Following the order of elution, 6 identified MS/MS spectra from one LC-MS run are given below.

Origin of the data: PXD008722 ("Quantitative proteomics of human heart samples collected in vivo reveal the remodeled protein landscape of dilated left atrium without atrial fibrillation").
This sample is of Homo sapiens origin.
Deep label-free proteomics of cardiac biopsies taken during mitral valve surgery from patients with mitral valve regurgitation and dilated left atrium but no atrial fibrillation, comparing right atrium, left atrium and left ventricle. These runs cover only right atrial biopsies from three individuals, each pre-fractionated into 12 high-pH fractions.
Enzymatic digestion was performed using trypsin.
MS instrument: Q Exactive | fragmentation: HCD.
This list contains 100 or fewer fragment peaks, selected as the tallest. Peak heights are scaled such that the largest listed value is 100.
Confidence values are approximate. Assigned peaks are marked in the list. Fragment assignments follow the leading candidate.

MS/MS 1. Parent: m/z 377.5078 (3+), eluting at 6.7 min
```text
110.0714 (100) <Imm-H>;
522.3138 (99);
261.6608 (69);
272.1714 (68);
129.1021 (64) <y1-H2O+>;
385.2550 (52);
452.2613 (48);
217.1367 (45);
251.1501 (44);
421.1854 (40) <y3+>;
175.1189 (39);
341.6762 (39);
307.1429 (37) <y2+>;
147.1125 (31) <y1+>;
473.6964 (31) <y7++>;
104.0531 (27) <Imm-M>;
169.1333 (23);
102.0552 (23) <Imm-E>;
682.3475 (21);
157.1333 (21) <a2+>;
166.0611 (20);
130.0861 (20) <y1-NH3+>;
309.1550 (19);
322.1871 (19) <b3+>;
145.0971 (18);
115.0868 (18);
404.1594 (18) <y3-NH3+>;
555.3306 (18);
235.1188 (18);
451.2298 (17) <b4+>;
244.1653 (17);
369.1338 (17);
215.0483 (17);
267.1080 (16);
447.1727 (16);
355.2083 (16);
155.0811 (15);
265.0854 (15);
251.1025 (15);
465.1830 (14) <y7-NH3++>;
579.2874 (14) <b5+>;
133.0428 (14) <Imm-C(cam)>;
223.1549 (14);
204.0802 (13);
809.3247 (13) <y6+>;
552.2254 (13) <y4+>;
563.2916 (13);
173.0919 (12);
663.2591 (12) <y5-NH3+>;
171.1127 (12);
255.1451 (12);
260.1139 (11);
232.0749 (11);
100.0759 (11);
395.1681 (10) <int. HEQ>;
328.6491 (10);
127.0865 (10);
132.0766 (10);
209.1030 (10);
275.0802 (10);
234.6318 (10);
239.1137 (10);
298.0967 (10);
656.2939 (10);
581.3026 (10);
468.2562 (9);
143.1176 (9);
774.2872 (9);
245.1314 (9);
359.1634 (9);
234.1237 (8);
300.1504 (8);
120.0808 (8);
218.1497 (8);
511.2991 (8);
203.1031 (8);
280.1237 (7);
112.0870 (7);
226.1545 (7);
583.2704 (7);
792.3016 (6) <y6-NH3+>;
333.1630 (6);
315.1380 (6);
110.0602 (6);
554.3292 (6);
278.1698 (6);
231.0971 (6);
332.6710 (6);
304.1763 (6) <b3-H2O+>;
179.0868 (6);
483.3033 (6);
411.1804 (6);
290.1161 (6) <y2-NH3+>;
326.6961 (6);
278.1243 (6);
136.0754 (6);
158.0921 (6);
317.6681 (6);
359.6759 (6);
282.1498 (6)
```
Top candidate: AIHEQMNC(cam)K [very high]
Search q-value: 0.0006 | From protein: RanBP-type and C3HC4-type zinc finger-containing protein 1 (RBCK1, Q9BYM8) | Protein positions: 404-412 | Neutral mass: 1129.502 Da

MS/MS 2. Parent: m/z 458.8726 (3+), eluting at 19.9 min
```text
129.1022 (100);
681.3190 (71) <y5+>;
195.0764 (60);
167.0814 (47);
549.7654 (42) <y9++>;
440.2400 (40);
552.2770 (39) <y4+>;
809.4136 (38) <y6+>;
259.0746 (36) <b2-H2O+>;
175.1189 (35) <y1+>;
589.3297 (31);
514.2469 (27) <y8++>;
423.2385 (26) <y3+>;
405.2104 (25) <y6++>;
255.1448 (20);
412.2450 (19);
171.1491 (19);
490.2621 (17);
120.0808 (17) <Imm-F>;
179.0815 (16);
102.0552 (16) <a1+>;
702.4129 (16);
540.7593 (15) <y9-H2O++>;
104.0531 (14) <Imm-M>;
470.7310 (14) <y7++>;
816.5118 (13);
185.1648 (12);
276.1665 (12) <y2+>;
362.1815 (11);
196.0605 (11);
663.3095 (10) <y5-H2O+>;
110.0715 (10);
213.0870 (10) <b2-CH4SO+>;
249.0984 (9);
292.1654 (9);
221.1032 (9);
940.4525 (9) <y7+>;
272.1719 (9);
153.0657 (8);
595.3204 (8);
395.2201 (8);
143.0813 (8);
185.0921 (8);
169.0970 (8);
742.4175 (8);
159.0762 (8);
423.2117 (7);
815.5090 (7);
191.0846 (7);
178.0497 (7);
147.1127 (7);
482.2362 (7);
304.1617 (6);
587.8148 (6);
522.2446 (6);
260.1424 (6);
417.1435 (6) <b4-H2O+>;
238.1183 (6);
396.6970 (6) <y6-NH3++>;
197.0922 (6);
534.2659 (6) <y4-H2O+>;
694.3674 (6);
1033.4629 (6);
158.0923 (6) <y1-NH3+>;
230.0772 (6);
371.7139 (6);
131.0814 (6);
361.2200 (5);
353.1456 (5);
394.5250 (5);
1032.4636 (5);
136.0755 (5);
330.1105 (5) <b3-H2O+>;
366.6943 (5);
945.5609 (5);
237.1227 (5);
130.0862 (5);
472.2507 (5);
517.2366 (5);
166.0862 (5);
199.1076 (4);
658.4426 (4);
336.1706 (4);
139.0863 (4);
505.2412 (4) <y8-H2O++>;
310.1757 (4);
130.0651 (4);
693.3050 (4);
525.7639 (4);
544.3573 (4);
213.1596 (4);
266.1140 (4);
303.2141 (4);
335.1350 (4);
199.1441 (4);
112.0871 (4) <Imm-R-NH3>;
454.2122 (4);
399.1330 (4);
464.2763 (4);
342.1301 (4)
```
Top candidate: EM(ox)ASMKEEFTR [very high]
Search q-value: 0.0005 | From protein: Myosin-7 (MYH7, P12883) | Protein positions: 848-858 | Neutral mass: 1373.596 Da

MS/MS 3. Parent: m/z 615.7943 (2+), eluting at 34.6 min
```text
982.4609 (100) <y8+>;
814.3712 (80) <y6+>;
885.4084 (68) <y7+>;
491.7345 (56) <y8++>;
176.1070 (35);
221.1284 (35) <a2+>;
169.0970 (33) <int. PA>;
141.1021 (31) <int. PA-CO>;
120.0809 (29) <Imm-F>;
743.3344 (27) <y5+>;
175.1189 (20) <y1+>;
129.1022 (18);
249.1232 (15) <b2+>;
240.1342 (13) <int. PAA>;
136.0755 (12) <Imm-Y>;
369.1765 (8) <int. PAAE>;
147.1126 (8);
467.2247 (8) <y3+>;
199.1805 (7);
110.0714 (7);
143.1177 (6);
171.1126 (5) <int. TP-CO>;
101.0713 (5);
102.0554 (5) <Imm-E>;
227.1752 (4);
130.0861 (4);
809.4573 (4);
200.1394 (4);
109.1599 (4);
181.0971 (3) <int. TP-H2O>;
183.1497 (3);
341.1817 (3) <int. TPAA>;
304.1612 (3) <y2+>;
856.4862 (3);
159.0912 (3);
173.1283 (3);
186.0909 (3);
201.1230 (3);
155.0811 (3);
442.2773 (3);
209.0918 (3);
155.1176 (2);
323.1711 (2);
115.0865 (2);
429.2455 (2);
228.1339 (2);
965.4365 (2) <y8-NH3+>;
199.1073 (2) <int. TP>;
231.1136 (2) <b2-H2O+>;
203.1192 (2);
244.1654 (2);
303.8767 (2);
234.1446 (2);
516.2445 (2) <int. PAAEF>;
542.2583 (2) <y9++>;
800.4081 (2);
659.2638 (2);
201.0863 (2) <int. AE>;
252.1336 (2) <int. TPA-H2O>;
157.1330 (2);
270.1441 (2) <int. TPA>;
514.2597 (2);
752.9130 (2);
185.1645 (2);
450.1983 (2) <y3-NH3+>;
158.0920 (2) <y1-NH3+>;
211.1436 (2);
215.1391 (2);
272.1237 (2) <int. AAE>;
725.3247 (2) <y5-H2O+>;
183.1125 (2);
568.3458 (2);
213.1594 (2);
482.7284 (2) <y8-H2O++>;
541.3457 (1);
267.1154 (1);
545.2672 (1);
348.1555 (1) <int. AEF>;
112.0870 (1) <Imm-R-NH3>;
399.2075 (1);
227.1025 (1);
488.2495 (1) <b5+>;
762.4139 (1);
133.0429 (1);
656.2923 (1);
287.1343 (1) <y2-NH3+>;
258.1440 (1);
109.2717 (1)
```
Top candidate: FTPAAEFYER [very high]
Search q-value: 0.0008 | From protein: Sodium-dependent noradrenaline transporter (SLC6A2, P23975) | Protein positions: 207-216 | Neutral mass: 1229.574 Da

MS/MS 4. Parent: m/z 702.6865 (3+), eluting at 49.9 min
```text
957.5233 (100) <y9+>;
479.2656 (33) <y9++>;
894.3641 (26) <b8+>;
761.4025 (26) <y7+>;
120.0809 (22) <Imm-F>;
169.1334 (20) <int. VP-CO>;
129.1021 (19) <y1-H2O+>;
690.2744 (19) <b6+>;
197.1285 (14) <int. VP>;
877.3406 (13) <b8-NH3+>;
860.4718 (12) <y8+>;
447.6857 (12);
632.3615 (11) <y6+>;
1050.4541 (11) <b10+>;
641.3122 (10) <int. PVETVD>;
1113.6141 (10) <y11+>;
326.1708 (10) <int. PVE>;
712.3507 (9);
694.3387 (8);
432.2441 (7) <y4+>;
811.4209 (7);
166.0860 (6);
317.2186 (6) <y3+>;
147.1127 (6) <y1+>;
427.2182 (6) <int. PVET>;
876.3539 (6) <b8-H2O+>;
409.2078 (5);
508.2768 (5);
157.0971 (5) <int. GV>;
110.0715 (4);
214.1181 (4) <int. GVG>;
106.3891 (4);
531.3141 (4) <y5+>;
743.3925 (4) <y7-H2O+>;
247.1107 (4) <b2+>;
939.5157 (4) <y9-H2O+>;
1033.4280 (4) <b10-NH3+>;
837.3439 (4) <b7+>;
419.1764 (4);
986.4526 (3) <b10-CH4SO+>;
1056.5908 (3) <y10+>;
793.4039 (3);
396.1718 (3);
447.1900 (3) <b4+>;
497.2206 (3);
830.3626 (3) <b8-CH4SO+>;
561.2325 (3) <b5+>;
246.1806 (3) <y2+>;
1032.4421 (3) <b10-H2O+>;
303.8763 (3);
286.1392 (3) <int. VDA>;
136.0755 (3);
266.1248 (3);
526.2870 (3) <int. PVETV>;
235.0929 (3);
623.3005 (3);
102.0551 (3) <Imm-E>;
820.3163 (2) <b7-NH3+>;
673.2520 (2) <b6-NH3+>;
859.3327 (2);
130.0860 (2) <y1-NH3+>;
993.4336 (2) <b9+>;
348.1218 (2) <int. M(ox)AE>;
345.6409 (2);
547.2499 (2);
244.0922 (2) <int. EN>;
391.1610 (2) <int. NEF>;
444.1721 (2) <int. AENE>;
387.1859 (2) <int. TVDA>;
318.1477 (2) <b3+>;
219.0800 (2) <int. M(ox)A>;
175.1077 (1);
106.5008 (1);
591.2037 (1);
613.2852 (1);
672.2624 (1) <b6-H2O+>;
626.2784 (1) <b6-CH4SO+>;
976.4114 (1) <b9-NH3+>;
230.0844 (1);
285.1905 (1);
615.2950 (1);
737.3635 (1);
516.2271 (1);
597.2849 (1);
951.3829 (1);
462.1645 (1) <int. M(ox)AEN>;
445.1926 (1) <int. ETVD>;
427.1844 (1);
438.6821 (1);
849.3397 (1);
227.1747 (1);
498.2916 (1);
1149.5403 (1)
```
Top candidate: VM(ox)AENEFGVGVPVETVDAVK [very high]
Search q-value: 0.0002 | From protein: Titin (TTN, Q8WZ42) | Protein positions: 25116-25135 | Neutral mass: 2105.038 Da

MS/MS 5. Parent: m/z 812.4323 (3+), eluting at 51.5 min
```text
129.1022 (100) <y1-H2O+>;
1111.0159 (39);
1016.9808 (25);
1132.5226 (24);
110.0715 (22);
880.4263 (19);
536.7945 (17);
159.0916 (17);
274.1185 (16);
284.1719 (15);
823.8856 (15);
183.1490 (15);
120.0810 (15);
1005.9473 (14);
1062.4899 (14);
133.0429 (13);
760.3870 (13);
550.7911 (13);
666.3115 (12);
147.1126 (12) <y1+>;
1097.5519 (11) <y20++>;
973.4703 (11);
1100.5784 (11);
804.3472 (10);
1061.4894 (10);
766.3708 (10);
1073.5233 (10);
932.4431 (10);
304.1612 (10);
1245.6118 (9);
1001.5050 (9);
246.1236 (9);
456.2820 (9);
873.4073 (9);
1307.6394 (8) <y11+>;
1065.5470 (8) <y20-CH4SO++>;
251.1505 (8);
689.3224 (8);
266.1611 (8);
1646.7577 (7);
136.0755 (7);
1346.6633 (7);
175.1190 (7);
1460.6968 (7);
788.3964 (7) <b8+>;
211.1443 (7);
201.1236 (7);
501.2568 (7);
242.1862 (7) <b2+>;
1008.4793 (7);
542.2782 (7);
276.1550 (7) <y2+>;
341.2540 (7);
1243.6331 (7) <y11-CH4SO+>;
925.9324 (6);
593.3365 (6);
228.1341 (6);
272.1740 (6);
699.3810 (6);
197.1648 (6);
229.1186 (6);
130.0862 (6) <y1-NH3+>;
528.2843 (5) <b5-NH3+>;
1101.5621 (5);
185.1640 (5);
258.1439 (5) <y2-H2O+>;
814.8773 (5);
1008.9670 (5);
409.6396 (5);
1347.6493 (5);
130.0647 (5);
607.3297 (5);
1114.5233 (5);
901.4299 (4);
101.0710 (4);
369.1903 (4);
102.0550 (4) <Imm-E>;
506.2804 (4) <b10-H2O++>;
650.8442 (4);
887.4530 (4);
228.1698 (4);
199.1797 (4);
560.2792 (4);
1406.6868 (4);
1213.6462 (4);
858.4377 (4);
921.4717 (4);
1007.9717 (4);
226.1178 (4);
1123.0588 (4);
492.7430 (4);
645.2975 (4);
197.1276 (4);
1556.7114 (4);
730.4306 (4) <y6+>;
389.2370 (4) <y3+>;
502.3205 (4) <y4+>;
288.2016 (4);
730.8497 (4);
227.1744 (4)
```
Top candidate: LKATMDAGKLVSDEM(ox)VVELIEK [high]
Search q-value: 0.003 | From protein: Adenylate kinase 2, mitochondrial (AK2, P54819) | Protein positions: 64-85 | Neutral mass: 2434.275 Da

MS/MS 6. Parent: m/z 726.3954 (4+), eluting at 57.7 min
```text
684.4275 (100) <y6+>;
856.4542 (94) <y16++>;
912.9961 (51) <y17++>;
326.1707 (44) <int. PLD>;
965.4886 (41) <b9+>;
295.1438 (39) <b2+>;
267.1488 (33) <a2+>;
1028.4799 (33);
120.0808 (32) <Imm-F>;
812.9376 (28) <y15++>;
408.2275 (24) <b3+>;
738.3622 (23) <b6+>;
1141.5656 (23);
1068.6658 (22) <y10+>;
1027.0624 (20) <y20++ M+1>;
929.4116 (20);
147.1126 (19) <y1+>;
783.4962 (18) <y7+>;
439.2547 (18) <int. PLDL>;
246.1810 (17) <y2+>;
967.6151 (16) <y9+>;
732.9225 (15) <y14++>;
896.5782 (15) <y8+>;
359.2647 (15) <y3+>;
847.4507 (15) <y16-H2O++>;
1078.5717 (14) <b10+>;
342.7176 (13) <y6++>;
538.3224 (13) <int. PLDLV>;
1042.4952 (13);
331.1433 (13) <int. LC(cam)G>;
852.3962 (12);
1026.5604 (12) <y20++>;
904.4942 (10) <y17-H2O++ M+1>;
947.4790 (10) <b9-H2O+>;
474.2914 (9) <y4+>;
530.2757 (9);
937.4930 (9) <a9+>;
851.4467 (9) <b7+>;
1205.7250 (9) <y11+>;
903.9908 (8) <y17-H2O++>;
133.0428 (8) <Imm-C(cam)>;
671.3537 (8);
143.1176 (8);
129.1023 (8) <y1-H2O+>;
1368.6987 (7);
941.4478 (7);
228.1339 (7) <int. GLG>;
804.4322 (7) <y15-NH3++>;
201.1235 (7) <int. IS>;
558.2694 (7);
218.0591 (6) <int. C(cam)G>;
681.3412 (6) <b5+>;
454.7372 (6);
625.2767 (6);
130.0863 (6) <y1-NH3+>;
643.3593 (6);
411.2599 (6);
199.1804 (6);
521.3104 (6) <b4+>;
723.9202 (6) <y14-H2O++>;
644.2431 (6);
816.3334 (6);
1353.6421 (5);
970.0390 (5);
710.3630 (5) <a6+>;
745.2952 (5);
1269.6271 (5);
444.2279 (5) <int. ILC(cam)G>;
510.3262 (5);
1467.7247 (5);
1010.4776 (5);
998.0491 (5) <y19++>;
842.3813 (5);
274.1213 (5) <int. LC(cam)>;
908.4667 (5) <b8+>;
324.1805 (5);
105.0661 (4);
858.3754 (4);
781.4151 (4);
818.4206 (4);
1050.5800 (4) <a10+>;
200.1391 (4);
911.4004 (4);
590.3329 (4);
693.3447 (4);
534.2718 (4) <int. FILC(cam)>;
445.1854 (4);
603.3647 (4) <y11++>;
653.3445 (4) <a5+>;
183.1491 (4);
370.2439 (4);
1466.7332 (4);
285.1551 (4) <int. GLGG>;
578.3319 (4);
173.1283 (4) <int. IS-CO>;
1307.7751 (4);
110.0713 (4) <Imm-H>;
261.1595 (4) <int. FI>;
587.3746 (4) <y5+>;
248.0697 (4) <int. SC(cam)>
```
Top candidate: FFILC(cam)GLGGIISC(cam)GTTHTALVPLDLVK [very high]
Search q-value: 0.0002 | From protein: Solute carrier family 25 member 3 (SLC25A3, Q00325) | Protein positions: 64-90 | Neutral mass: 2901.552 Da